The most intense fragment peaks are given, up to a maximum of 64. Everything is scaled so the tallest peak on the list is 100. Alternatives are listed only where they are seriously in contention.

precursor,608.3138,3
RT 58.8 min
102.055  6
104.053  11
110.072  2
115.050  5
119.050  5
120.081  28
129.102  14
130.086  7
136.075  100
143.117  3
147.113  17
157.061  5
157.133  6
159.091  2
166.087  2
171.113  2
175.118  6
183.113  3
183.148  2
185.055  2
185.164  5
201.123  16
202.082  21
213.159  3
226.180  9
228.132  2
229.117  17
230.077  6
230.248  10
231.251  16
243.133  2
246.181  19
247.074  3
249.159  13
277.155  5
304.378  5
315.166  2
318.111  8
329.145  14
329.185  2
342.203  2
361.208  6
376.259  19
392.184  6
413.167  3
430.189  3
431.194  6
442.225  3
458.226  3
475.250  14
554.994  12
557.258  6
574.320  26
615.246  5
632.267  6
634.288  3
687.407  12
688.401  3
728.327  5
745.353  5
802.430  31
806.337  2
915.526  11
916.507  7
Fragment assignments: 104.053: M immonium, 129.102: y_1-H2O, 130.086: y_1-NH3, 136.075: Y immonium, 147.113: y_1, 185.055: b_2-NH3, 185.164: int(IV-CO), 201.123: int(LD-CO), 202.082: b_2, 213.159: int(IV), 228.132: int(NL), 229.117: int(LD), 230.077: int(ND), 246.181: y_2, 247.074: int(DM), 249.159: int(LY-CO), 277.155: int(LY), 315.166: b_3, 318.111: int(DMA), 329.145: int(VND), 342.203: int(IDI), 361.208: y_3, 392.184: int(YID), 413.167: b_4-NH3, 430.189: b_4, 431.194: int(LDMA), 458.226: y_4-NH3, 475.250: y_4, 574.320: y_5, 615.246: b_6-NH3, 632.267: b_6, 687.407: y_6, 728.327: b_7-NH3, 745.353: b_7, 802.430: y_7
Leading candidate: SNLDMALYIDIVNDVK
ID confidence: firm
Modifications: none
Molecular formula: C80H131N19O27S
Calculated monoisotopic mass: 1821.9183 Da
Mass error: +0.7 ppm
Bond coverage: 12 of 15
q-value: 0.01
From protein: Phosphoribulokinase (PCOR1329_LOCUS57374, A0ABN9VHB7)
Observed mass: 1821.920 Da

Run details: This one is from Prorocentrum donghaiense. Digested with trypsin. MS instrument: Q Exactive HF | fragmentation: HCD.